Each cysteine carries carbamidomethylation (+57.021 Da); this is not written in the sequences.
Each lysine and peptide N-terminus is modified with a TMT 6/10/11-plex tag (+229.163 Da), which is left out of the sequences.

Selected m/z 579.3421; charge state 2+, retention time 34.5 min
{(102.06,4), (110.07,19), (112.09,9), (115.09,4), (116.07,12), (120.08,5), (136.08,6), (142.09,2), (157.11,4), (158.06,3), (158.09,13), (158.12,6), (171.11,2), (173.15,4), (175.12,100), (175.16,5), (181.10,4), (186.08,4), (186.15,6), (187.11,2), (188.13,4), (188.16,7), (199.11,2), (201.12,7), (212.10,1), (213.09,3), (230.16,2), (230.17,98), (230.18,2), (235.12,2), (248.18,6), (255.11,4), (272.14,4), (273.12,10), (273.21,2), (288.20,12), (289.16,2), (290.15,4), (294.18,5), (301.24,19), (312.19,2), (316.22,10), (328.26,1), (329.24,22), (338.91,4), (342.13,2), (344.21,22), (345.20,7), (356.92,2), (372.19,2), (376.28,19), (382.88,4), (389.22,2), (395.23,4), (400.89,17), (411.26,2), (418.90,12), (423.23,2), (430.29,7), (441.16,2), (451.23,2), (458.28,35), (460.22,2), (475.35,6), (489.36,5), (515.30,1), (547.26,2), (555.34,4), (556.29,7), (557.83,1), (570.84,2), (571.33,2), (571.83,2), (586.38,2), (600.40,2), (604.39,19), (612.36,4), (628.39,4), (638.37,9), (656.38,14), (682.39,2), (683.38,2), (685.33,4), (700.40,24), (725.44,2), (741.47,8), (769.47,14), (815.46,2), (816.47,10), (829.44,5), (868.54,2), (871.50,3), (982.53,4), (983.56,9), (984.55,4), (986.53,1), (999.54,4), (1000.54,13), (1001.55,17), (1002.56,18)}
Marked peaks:
y_1 +R	175.12
y_2 +D	290.15
y_3 +V	389.22
y_6 +PTL	700.40
y_7 +E	829.44
b_1 +V	329.24
b_2 +E	458.28
b_3 +P	555.34
b_4 +T	656.38
b_5 +L	769.47
b_6 +V	868.54
b_7 +D	983.56
y_1-H2O	157.11
y_1-NH3	158.09
y_2-H2O	272.14
y_2-NH3	273.12
y_3-NH3	372.19
y_6-H2O	682.39
y_6-NH3	683.38
b_4-H2O	638.37
a_1	301.24
a_2	430.29
a_4	628.39
a_5	741.47
int PTL-H2O	294.18
int PTL	312.19
int PTLV	411.26
immonium E	102.06
immonium R-NH3	112.09
tag ion	230.17
Peptide: VEPTLVDR
Confidence: high, 99%
Competing matches: none
Modified residues: only the fixed ones
Chemical formula: C48[13C]4H89N12[15N]O16
Error: +3.6 ppm
Intensity explained: 53%
Cleavages seen: 7 of 7
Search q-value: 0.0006
Residues the ladder does not order: none

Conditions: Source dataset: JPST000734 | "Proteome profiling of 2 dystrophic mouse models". Sample organism: Mus musculus. Experimental condition: strain: C57BL/6 background; material: tibialis anterior muscle; health: mixed: healthy and Duchenne muscular dystrophy models; multiplexed genotypes: wild type, mdx, mdx52 (3 mice each); fraction: IEF fraction 37. Proteins were digested with trypsin. Spectra from Q Exactive, fragmentation method HCD.